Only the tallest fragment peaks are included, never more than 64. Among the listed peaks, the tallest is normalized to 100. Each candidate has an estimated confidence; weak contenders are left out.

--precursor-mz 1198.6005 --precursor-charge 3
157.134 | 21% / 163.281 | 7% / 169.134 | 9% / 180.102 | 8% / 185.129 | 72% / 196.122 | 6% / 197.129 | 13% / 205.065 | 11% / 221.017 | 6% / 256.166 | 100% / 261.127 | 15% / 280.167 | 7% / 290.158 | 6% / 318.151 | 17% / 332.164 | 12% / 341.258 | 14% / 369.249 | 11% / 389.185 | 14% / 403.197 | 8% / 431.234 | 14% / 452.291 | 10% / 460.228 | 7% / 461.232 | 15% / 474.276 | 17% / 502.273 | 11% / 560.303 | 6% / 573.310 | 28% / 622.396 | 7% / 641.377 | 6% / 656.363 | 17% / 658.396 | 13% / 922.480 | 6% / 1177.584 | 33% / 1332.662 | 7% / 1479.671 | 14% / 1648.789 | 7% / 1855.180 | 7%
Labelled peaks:
- 157.134: a2
- 169.134: internal PV-CO
- 185.129: b2
- 197.129: internal PV
- 205.065: internal M(+15.99)G
- 256.166: b3
- 261.127: internal LM(+15.99)
- 318.151: internal LM(+15.99)G
- 332.164: internal ALM(+15.99)
- 341.258: a4
- 369.249: b4
- 389.185: internal ALM(+15.99)G
- 431.234: internal LM(+15.99)GL
- 452.291: b5-CH4SO
- 573.310: b6
- 622.396: b7-CH4SO
- 656.363: y6
- 922.480: y8
- 1177.584: y11
- 1648.789: y16
Interpretation: LAALM(+15.99)GLPVTYVFTHDSIAVGEDGPTHEPVEQLA
Confidence: tentative
Precursor neutral mass: 3592.780 Da

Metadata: The sample was taken from Bacillus subtilis subsp. subtilis str. 168. The sample: strain: 168. Proteins were digested with trypsin. Note that the instrument was Q Exactive.